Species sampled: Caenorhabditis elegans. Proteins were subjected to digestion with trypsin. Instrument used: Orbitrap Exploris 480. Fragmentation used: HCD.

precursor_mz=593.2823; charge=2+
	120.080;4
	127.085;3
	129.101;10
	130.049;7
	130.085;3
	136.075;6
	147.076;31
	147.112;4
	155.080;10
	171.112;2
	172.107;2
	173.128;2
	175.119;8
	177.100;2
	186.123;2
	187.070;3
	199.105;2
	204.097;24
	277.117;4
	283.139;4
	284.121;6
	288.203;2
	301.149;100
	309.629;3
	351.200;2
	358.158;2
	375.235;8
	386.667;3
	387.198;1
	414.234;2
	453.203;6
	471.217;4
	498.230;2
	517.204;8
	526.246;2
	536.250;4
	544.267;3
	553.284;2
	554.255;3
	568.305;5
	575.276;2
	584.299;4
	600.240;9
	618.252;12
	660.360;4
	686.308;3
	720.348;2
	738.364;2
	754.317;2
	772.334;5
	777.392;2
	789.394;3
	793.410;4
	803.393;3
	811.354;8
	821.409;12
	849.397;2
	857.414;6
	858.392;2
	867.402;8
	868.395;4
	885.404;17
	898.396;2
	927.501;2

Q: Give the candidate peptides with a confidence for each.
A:
#1 TPSGGAM[Oxidation]PGLPGQ: 0.99

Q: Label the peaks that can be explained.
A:
301.149 y3
147.076 y1
204.097 y2
885.404 b10
618.252 b7
821.409 b10-CH4SO
155.080 internal PG
600.240 b7-H2O
517.204 internal PSGGAM[Oxidation]
867.402 b10-H2O
130.049 y1-NH3
453.203 b6-H2O
284.121 y3-NH3
857.414 a10
568.305 y6
283.139 y3-H2O
471.217 b6
187.070 y2-NH3
127.085 internal PG-CO
554.255 b7-CH4SO
754.317 b9-H2O
171.112 a2
414.234 y4
199.105 b2

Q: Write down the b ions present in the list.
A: b2, b6, b7 and b10.